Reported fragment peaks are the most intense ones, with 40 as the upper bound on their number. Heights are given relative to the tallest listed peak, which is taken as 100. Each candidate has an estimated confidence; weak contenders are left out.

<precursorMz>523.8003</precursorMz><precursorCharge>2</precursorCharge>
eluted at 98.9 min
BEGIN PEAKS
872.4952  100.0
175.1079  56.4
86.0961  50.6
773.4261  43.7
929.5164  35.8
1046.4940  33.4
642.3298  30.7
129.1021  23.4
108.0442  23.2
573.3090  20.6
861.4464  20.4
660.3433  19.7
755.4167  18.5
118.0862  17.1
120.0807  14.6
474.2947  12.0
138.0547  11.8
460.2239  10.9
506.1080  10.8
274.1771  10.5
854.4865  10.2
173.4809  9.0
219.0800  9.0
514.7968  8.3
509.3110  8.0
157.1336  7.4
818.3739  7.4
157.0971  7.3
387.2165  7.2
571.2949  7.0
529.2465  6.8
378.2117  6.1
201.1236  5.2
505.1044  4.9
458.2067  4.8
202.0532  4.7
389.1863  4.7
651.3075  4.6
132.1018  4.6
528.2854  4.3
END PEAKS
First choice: AM(ox)LGALSLVGV - almost certain, 99%
Modifications: oxidation on M2
Chemical formula: C46H83N11O14S
Matched intensity: 69%
Bond coverage: 8 of 10
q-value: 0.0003
Protein: 4-hydroxybenzoate polyprenyltransferase, mitochondrial (COQ2, Q96H96)
Order taken from the database: A1-M2, L3-G4
Fragment annotation:
BEGIN PEAKS
872.4952  100.0 b9
175.1079  56.4 y2
86.0961  50.6 Imm-L/I
773.4261  43.7 b8
929.5164  35.8 b10
1046.4940  33.4 n/a
642.3298  30.7 b7-H2O
129.1021  23.4 n/a
108.0442  23.2 n/a
573.3090  20.6 b6
861.4464  20.4 n/a
660.3433  19.7 b7
755.4167  18.5 b8-H2O
118.0862  17.1 y1
120.0807  14.6 n/a
474.2947  12.0 y5
138.0547  11.8 n/a
460.2239  10.9 b5
506.1080  10.8 n/a
274.1771  10.5 y3
854.4865  10.2 b9-H2O
173.4809  9.0 n/a
219.0800  9.0 b2
514.7968  8.3 p-H2O(2+)
509.3110  8.0 b6-CH4SO
157.1336  7.4 n/a
818.3739  7.4 n/a
157.0971  7.3 y2-H2O
387.2165  7.2 n/a
571.2949  7.0 n/a
529.2465  6.8 n/a
378.2117  6.1 n/a
201.1236  5.2 internal-LS
505.1044  4.9 n/a
458.2067  4.8 n/a
202.0532  4.7 n/a
389.1863  4.7 b4
651.3075  4.6 n/a
132.1018  4.6 n/a
528.2854  4.3 n/a
END PEAKS

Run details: This one is from Homo sapiens. Sample details: run type: fraction series; strain: SK-N-MC expressing HLA-A*02:01; material: cells; health: Ewing sarcoma; treatment: untreated; extract: HLA class I peptides (bb7.2 immunoprecipitation); fraction: 3. Prep note: protease digestion skipped. Instrument of acquisition: Orbitrap Fusion.